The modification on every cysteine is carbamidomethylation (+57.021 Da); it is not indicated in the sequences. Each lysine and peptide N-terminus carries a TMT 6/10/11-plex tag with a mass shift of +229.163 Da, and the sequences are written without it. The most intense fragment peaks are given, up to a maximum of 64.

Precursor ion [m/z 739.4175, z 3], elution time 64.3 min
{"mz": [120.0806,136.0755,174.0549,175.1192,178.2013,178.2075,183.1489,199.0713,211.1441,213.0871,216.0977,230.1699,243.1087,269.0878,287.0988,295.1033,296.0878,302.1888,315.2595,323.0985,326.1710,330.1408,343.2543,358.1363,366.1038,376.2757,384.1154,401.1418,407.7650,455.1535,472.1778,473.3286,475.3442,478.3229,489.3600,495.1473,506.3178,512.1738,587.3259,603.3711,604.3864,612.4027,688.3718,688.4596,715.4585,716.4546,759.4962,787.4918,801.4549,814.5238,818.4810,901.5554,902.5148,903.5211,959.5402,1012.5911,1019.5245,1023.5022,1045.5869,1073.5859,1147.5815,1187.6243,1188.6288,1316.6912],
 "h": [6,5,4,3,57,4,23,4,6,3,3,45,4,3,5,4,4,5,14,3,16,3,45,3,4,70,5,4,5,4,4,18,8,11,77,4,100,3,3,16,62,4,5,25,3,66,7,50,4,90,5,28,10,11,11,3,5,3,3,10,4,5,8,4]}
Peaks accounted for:
* 376.2757 = y1 +K
* 489.3600 = y2 +I
* 604.3864 = y3 +D
* 814.5238 = y5 +PI
* 407.7650 = y5++
* 901.5554 = y6 +S
* 343.2543 = b1 +L
* 506.3178 = b2 +Y
* 603.3711 = b3 +P
* 716.4546 = b4 +I
* 787.4918 = b5 +A
* 902.5148 = b6 +N(+0.98)
* 959.5402 = b7 +G
* 1073.5859 = b8 +N
* 1187.6243 = b9 +N
* 1012.5911 = y7-NH3
* 315.2595 = a1
* 478.3229 = a2
* 688.4596 = a4
* 759.4962 = a5
* 1045.5869 = a8
* 183.1489 = PI-CO internal
* 211.1441 = PI internal
* 216.0977 = QS internal
* 243.1087 = NQ internal
* 287.0988 = N(+0.98)GN internal
* 326.1710 = PID internal
* 330.1408 = NQS internal
* 358.1363 = AN(+0.98)GN internal
* 401.1418 = N(+0.98)GNN internal
* 136.0755 = Y immonium
* 230.1699 = cleaved tag
* 903.5211 = b6 M+1
Peptide call: LYPIAN(+0.98)GNNQSPIDIK
Confidence: 0.99
Modifications: deamidation on N6 | Molecular formula: C94[13C]8H164N22[15N]2O30 | Calculated mass: 2215.2254 Da | Explained intensity: 81% | Bonds covered: 14 of 15 | Protein match: Carbonic anhydrase 1 (Ca1, P13634) | Position in protein: 20-35 | Organism: Mus musculus | Observed mass: 2215.231 Da

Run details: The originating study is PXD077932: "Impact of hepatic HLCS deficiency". Sampled organism(s): Mus musculus. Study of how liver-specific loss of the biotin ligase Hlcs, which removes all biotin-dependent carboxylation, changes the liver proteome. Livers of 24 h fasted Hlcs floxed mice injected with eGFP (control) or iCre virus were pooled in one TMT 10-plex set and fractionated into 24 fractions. The digesting enzyme was trypsin. MS/MS on Orbitrap Fusion Lumos, fragmentation by HCD.